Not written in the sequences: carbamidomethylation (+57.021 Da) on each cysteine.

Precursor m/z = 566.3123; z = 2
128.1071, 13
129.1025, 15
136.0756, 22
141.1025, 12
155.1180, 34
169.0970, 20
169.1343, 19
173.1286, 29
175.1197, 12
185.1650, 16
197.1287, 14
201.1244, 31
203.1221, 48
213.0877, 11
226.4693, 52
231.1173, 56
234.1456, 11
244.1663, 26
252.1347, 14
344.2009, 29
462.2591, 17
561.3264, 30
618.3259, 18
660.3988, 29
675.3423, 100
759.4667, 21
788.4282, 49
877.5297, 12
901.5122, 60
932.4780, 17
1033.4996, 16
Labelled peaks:
* 175.1197 = y1
* 203.1221 = a2
* 231.1173 = b2
* 344.2009 = b3
* 618.3259 = y6
* 675.3423 = y7
* 788.4282 = y8
* 901.5122 = y9
Assignment: VMLLGSGELGR
Chance of being right: 99%
Elemental formula: C48H86N14O15S
Calculated mass: 1130.6118 Da
Intensity explained: 44%
Cleavages seen: 5 of 10
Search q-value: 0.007

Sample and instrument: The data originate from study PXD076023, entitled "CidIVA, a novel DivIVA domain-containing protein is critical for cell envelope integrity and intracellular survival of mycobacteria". The study examines the function of DivIVA-domain proteins of Mycobacterium smegmatis, here the interaction partners of Msm5083 in lipid biogenesis. Anti-FLAG immunoprecipitates from a strain expressing 3XFLAG-tagged Msm5083 and from a control strain carrying the empty 3XFLAG vector, both grown 12 h, were compared in four biological replicates each. The sample: organism: Mycobacterium smegmatis; material: cell lysate immunoprecipitate; treatment: anti-FLAG pull-down; time: 12 h growth. Protein cleavage by trypsin. Instrument: orbitrap (fragmentation by HCD).